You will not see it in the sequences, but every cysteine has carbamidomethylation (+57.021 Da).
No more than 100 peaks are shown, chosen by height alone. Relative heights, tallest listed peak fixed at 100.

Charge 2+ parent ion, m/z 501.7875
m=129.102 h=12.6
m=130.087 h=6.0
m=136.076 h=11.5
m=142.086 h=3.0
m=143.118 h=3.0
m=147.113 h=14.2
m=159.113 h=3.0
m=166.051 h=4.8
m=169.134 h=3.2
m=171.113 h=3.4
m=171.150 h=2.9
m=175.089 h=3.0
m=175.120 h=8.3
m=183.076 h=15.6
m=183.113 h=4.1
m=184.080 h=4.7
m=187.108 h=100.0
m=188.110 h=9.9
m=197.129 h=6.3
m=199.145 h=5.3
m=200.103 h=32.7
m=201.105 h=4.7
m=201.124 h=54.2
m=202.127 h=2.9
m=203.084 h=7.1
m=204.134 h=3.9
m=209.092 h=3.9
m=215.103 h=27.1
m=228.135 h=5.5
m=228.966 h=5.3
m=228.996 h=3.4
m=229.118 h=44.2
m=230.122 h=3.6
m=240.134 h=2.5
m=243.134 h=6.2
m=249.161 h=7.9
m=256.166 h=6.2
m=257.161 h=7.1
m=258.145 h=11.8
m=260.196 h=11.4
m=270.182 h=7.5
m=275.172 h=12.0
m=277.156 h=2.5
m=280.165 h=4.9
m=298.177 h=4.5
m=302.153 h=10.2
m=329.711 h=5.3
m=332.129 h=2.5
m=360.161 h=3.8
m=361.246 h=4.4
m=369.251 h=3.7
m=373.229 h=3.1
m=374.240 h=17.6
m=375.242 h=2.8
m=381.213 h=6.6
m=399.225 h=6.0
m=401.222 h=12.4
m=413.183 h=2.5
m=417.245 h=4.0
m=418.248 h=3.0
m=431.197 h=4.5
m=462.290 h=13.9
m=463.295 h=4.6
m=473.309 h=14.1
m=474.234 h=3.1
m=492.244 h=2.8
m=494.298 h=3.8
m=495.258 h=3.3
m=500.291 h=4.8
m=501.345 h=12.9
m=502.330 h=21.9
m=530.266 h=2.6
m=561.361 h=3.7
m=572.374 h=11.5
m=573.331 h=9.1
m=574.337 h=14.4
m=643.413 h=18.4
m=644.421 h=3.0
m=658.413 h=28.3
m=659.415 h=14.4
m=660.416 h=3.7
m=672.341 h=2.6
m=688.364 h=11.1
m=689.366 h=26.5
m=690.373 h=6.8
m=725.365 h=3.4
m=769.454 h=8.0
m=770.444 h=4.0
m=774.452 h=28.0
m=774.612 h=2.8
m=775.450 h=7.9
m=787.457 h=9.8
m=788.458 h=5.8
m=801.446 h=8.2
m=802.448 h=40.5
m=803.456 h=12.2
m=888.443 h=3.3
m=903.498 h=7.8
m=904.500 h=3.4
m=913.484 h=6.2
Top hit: VEMAVVVQK
Est. probability: 99%
Error: +2.5 ppm
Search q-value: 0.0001
Order taken from the database: none
Ions assigned: y1-H2O = 129.102 | y1-NH3 = 130.087 | y1 = 147.113 | a2 = 201.124 | a2 iso1 = 202.127 | b2 = 229.118 | b2 iso1 = 230.122 | y2-H2O = 257.161 | y2-NH3 = 258.145 | int. AVV = 270.182 | y2 = 275.172 | int. MAV = 302.153 | int. EMA = 332.129 | b3 = 360.161 | int. AVVV = 369.251 | y3 = 374.240 | y3 iso1 = 375.242 | int. MAVV = 401.222 | b4-H2O = 413.183 | b4 = 431.197 | y4 = 473.309 | b5 = 530.266 | y5 = 572.374 | y6 = 643.413 | y6 iso1 = 644.421 | y7 = 774.452 | y7 iso1 = 775.450 | y8 = 903.498 | y8 iso1 = 904.500
Probable second peptide in the scan: DVEPVTTIK, charge 2, m/z 501.28; its peaks: b2 = 215.103 | y2 = 260.196 | y3 = 361.246 | y4 = 462.290 | y5 = 561.361 | y6 = 658.413 | y7 = 787.457

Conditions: Sample details: organism: Metallosphaera javensis; material: whole cells; treatment: none (host monoculture). The protein sample was treated with trypsin for digestion. Acquisition details: instrument Orbitrap Exploris 480, fragmentation HCD.